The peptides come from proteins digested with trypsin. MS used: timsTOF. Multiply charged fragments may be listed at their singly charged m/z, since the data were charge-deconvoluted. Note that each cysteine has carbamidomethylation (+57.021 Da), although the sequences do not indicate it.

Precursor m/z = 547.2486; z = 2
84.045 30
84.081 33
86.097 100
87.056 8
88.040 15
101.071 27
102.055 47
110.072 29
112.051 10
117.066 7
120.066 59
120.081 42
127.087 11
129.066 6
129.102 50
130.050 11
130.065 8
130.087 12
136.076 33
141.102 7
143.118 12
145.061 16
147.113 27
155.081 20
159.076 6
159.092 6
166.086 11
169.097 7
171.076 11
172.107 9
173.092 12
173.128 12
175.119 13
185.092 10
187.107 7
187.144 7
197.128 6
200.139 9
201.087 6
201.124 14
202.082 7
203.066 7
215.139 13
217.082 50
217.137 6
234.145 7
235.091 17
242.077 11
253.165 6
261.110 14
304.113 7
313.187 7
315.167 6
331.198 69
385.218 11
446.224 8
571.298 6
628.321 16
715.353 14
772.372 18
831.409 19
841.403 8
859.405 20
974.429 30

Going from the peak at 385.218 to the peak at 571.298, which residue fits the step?
The residue matching the gap of 186.080 is tryptophan (W), residue mass 186.079.

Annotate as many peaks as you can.
immonium L/I at 86.10, immonium D at 88.04, y1-H2O at 102.06, y1 at 120.07, immonium W at 159.09, int. GSG at 202.08, y2-H2O at 217.08, y2 at 235.09, b2-NH3 at 253.17, y3-H2O at 304.11, b3 at 385.22, b4 at 571.30, b5 at 628.32, b6 at 715.35, b7 at 772.37, a8 at 831.41, b8-H2O at 841.40, b8 at 859.41, b9 at 974.43

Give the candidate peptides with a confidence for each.
IRDWGSGSDT, probability 99%

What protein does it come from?
Sarcoplasmic/endoplasmic reticulum calcium ATPase 3 (Atp2a3, Q64518), residues 549 to 558.

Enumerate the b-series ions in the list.
b3, b4, b5, b6, b7, b8 and b9.

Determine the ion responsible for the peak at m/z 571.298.
The m/z 571.298 peak is b4, meaning the first 4 residues (IRDW), charge 1+.

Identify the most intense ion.
The ion at m/z 86.097 is immonium L/I, corresponding to the immonium ion of leucine or isoleucine.